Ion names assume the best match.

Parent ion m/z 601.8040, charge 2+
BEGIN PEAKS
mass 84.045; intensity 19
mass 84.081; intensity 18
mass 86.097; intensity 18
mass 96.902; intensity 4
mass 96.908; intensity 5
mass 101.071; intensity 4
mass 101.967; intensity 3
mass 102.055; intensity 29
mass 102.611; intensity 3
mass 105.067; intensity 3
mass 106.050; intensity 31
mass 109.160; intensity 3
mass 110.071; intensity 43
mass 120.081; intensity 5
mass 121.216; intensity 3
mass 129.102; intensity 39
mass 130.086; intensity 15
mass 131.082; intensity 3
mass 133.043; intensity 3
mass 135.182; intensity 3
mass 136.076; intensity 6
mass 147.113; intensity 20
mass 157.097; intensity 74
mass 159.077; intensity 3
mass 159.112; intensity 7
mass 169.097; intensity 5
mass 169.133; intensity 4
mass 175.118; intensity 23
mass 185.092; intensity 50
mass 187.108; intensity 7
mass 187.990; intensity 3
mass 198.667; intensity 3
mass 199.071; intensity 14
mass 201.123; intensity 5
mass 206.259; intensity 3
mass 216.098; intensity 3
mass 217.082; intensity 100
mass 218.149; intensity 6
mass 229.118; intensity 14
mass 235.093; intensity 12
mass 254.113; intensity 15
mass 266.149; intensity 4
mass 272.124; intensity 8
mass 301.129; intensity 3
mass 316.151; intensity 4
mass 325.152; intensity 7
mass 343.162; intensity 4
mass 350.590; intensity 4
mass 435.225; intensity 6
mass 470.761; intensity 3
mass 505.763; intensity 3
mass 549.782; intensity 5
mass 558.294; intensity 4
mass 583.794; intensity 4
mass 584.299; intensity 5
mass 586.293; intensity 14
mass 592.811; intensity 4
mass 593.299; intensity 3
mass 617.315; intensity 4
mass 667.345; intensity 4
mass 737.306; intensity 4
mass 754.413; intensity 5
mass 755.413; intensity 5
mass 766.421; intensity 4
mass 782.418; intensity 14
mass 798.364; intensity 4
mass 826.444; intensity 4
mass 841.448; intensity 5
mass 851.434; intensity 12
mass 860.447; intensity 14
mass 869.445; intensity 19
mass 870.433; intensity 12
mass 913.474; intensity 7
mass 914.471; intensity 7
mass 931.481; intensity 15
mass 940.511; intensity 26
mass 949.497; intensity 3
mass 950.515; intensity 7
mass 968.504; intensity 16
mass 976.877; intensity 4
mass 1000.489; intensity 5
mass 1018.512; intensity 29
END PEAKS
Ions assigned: y1 at 106.050, y2 at 235.093, y6 at 617.315, y8 at 860.447, y9 at 931.481, y10 at 1018.512, y11²⁺ at 558.294, b2 at 185.092, b3 at 272.124, b4 at 343.162, b6 at 586.293, b8 at 782.418, b9 at 869.445, b9²⁺ at 435.225, b10 at 968.504, y2-H2O at 217.082, y3-H2O at 316.151, y7-H2O at 755.413, y9-H2O at 913.474, y9-NH3 at 914.471, y10-H2O at 1000.489, y11-NH3²⁺ at 549.782, b3-H2O at 254.113, b4-H2O at 325.152, b9-H2O at 851.434, b10-H2O at 950.515, a2 at 157.097, a9 at 841.448, parent-NH3²⁺ at 593.299, int(SA-CO) at 131.082, int(SA) at 159.077, int(VS-CO) at 159.112, int(VS-H2O) at 169.097, int(VS) at 187.108, int(VE-CO) at 201.123, int(VE) at 229.118, imm E-H2O at 84.045, imm E at 102.055
Rank 1: SPSASRPVSVES
Match probability: 0.99
Elemental formula: C49H83N15O20; Monoisotopic mass: 1201.5939 Da; Bonds covered: 9 of 11; Measured neutral mass: 1201.593 Da; Order not shown by the fragments: S5-R6, P7-V8

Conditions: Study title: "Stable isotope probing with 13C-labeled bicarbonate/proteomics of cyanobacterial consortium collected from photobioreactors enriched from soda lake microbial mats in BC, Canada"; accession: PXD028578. The sample: organism: cyanobacterial consortium (Candidatus Phormidium alkaliphilum with heterotrophic bacteria); material: cell pellet; treatment: 13C-bicarbonate (2% 13C); setting: stirred photobioreactor, 16:8 h light:dark. Proteins were cut into peptides with trypsin. Tandem mass spectra were obtained on Q Exactive by means of HCD fragmentation.